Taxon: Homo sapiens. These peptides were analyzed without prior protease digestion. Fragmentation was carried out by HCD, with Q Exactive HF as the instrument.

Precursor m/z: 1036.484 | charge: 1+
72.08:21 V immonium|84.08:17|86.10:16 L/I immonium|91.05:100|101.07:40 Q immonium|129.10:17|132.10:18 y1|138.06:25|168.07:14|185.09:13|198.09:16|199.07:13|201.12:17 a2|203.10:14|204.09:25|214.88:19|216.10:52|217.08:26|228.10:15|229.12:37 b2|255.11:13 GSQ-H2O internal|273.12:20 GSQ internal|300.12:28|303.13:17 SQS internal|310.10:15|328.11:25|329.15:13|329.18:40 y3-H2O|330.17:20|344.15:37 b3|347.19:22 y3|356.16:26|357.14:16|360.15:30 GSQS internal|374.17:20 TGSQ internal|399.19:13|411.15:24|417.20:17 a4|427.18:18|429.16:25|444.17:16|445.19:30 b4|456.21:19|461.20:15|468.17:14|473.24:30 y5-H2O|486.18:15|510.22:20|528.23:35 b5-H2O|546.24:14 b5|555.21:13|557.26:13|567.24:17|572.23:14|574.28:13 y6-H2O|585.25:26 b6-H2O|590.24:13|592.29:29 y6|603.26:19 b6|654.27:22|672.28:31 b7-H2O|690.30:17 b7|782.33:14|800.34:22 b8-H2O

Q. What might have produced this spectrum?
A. {"VEDTTGSQSL": "99%"}

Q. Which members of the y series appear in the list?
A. y1, y3 and y6.